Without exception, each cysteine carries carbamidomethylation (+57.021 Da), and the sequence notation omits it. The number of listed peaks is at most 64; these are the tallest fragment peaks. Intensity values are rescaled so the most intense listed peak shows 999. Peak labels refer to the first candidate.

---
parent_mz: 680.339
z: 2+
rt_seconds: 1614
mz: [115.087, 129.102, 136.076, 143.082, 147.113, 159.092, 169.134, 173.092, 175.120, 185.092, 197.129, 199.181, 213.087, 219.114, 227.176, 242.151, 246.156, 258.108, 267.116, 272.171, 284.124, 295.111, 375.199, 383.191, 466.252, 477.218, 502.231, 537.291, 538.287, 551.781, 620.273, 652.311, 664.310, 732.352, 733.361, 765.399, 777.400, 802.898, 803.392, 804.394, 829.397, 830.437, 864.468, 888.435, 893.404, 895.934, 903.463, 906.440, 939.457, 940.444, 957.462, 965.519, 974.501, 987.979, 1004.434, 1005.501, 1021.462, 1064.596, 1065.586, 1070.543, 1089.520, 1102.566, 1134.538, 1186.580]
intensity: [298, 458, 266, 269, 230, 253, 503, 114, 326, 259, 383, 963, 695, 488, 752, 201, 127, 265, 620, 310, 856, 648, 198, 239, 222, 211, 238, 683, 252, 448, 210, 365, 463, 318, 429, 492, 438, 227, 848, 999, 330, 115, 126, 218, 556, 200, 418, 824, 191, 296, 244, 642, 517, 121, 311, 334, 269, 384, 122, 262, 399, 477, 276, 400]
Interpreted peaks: 115.087 [a2] | 129.102 [y1-H2O] | 143.082 [b2] | 147.113 [y1] | 258.108 [b3] | 551.781 [y10++] | 664.310 [y6] | 777.400 [y7] | 888.435 [y8-H2O] | 906.440 [y8] | 1005.501 [y9] | 1102.566 [y10]
ID: AADPVELADTETK
Confidence: secure
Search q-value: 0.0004; Neutral mass: 1358.663 Da; Stretches of unproven order: A8-T12

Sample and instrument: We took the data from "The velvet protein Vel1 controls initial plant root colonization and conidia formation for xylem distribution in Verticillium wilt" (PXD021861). Organism(s): Verticillium dahliae JR2. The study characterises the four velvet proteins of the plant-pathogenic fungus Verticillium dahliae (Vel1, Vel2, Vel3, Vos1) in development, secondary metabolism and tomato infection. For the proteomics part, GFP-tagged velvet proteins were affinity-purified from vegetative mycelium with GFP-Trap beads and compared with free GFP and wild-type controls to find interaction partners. Digestion of the proteins employed trypsin. Instrument = Q Exactive HF; fragmentation = HCD.